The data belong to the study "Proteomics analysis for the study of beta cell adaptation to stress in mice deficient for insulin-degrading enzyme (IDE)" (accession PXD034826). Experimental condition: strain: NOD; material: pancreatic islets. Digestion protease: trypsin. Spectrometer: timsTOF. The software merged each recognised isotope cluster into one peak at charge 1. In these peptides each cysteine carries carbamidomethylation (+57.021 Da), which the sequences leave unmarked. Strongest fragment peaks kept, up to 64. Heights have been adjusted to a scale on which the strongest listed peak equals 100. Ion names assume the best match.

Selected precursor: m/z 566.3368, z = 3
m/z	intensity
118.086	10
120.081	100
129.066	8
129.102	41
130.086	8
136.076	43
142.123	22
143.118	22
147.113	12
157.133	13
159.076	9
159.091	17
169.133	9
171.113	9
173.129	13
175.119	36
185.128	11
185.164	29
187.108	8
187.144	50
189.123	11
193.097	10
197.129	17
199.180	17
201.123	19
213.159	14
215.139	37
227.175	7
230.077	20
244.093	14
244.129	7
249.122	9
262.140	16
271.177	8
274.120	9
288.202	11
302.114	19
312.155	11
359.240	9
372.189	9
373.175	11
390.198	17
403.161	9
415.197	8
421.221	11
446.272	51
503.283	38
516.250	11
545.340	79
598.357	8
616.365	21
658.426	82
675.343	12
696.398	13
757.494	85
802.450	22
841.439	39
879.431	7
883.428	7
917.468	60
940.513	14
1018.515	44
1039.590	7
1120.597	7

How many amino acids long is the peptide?
Length: 16 residues.

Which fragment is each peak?
159.08 (b2); 175.12 (y1); 271.18 (y2-NH3); 288.20 (y2); 359.24 (y3); 421.22 (b8 2+); 446.27 (y4); 545.34 (y5); 598.36 (b6); 658.43 (y6); 696.40 (b14-H2O 2+); 757.49 (y7); 841.44 (b8); 940.51 (b9)

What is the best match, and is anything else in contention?
#1 ASKPTLNEVVIVSAIR [0.99]

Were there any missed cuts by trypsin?
No, none.